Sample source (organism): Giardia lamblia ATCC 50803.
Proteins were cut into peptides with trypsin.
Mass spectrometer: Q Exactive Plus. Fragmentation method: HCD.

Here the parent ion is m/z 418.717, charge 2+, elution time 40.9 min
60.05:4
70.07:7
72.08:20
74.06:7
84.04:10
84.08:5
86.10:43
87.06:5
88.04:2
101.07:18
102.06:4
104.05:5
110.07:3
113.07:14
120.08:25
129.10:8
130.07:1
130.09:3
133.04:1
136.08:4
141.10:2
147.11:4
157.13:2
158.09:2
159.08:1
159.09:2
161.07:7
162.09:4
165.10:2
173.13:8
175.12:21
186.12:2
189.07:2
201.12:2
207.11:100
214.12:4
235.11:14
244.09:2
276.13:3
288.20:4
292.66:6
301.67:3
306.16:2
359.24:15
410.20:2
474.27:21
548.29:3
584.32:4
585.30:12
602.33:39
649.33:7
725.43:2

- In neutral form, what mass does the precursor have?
  835.419 Da, calculated as (m/z − 1.00728) × 2.

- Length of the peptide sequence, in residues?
  7 residues in total.

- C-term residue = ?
  R, arginine.

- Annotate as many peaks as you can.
  175.12,y1 +R
288.20,y2 +L
359.24,y3 +A
474.27,y4 +D
602.33,y5 +Q
301.67,y5^2
235.11,b2 +SF
158.09,y1-17
584.32,y5-18
585.30,y5-17
292.66,y5-18^2
60.05,a1
207.11,a2
410.20,precursor-17^2
244.09,internal-QD
276.13,internal-FQ
84.04,immonium Q-17
86.10,immonium L/I
88.04,immonium D
101.07,immonium Q
120.08,immonium F

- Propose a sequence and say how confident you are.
  SFQDALR
Conf.: high, 99%
Could also be: -

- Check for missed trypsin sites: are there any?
  No missed cleavages.

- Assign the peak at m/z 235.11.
  Identity of m/z 235.11: b2 - the first 2 residues (SF), charge 1+.

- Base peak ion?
  m/z 207.11 is identified as a2, representing the first 2 residues (SF), charge 1+, minus CO.